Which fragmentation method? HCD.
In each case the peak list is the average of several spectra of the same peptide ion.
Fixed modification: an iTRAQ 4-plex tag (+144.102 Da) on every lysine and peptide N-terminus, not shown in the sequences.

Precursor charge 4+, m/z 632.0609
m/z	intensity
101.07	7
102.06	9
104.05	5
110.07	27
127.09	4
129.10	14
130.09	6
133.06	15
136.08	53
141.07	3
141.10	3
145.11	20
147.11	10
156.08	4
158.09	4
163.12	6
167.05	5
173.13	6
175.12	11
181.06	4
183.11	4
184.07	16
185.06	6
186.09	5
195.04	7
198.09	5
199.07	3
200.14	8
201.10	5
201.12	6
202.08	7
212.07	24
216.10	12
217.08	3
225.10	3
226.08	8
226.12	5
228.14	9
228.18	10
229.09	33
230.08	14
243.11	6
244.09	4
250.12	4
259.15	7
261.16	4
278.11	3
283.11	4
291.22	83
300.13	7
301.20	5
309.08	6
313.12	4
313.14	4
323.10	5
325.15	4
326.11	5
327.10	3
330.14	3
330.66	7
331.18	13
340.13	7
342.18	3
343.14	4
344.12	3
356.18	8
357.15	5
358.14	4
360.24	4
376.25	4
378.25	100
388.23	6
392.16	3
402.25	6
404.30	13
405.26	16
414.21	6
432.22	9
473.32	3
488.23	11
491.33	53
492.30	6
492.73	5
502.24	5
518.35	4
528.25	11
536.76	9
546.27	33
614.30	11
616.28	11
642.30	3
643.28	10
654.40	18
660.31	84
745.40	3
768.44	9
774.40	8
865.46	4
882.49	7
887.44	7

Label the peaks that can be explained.
291.22 is y1, 378.25 is y2, 491.33 is y3, 654.40 is y4, 768.44 is y5, 882.49 is y6, 331.18 is b2, 432.22 is b3, 546.27 is b4, 660.31 is b5, 887.44 is b7, 360.24 is y2-H2O, 473.32 is y3-H2O, 865.46 is y6-NH3, 414.21 is b3-H2O, 528.25 is b4-H2O, 642.30 is b5-H2O, 643.28 is b5-NH3, 158.09 is internal NA-CO, 173.13 is internal IS-CO, 183.11 is internal IS-H2O, 186.09 is internal NA, 198.09 is internal TN-H2O, 199.07 is internal DT-H2O, 200.14 is internal NI-CO, 201.10 is internal NN-CO, 201.12 is internal IS, 216.10 is internal TN, 217.08 is internal DT, 228.14 is internal NI, 229.09 is internal NN, 243.11 is internal QN, 250.12 is internal NY-CO, 278.11 is internal NY, 300.13 is internal NNA, 330.14 is internal TNN, 342.18 is internal NNI, 357.15 is internal QNN, 392.16 is internal NNY, 101.07 is immonium Q, 136.08 is immonium Y, 145.11 is tag ion

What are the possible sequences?
ADTNNINNASQNNQNNYISK - 0.99